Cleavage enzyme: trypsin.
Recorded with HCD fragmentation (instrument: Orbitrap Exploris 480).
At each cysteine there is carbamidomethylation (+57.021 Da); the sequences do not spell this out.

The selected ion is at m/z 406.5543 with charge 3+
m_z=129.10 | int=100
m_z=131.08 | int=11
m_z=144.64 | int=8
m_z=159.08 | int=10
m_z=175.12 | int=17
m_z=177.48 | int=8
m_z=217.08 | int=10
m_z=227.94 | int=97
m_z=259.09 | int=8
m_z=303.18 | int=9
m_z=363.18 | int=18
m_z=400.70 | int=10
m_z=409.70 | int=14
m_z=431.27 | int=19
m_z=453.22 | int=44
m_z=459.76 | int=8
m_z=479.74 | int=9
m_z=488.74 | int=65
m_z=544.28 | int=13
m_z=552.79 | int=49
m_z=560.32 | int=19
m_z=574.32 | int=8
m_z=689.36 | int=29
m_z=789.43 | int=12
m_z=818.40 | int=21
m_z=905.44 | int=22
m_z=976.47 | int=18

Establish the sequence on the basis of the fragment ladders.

The neutral mass of the precursor (m/z 406.5543, 3+) is 1216.641 Da.

y series, read from the C-terminus, beginning at water plus a proton (19.018):
y1 175.12: +156.10 = R
y2 303.18: +128.06 = Q
y3 431.27: +128.09 = K
y4 560.32: +129.05 = E
y5 689.36: +129.04 = E
y6 818.40: +129.04 = E
y7 905.44: +87.04 = S
y8 976.47: +71.03 = A
Delta (MH+ - last y): 241.18 = maybe K + L/I; order not shown

The steps fix <gap 241.18>ASEEEKQR, where a mass stands for residues that they leave open.

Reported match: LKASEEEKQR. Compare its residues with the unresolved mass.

LK weighs 241.179, for the gap of 241.18.
The whole peptide comes to 1216.641 Da, against 1216.641 measured.

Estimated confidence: confident
Annotation: internal-AS-CO 131.08, internal-AS 159.08, y1 175.12, internal-SE 217.08, y2 303.18, y6^2 409.70, y3 431.27, y7^2 453.22, y8-H2O^2 479.74, y8^2 488.74, y9-NH3^2 544.28, y9^2 552.79, y4 560.32, y5 689.36, y6 818.40, y7 905.44, y8 976.47